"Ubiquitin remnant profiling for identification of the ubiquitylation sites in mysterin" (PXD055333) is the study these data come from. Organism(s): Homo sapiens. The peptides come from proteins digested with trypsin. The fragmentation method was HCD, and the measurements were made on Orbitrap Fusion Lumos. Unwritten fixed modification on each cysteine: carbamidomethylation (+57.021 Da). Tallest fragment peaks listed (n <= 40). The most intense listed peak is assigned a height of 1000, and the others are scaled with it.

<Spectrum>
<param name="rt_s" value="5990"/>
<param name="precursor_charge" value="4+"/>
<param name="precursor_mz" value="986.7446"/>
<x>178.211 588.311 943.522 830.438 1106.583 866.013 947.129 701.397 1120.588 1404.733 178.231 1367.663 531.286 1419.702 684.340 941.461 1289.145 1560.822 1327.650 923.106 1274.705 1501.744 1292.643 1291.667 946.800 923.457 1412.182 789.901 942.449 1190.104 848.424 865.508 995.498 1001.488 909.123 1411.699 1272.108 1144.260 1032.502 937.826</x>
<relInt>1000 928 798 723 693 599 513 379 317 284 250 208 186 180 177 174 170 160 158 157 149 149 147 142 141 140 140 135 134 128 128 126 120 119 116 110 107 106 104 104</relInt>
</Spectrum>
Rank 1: CSSILLHGK(gg)EQPLDEELKDAFQNAYLELGGLGER
ID confidence: 0.90
PTMs: a diglycine remnant of ubiquitin on K9
Intensity explained: 47%
Cleavages seen: 11 of 33
From protein: Sodium/potassium-transporting ATPase subunit alpha-1 (ATP1A1, P05023)
Protein positions: 518-551
Protein's organism: Homo sapiens
Precursor neutral mass: 3942.949 Da
Peak identities: 588.311 y6 | 943.522 y9 | 830.438 y8 | 1106.583 y10 | 701.397 y7 | 1367.663 b11 | 531.286 y5 | 1419.702 y13 | 684.340 b11(2+) | 1289.145 y23(2+) | 923.106 b23(3+) | 1291.667 y12 | 946.800 b24(3+) | 1032.502 b17(2+)